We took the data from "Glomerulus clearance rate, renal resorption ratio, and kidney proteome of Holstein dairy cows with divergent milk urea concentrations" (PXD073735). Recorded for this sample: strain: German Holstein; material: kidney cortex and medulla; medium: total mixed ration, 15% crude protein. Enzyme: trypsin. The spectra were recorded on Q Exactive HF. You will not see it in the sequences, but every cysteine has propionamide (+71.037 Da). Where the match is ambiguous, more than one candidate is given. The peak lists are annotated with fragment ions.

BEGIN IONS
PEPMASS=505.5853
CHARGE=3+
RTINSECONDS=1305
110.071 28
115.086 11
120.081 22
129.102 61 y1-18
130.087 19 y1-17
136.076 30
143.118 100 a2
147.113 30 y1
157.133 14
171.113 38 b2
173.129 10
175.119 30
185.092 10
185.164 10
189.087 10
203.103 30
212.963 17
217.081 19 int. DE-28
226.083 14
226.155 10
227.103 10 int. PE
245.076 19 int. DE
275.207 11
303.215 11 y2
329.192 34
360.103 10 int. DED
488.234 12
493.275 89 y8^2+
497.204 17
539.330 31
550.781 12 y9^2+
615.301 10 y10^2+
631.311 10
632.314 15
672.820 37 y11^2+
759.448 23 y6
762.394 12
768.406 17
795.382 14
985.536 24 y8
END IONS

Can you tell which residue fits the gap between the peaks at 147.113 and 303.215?
A difference of 156.102 is observed; it matches arginine (R), residue mass 156.101.

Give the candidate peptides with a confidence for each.
AVDEDPENQTLRK, near certain

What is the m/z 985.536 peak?
The peak at m/z 985.536 is y8: the last 8 residues (PENQTLRK), charge 1+.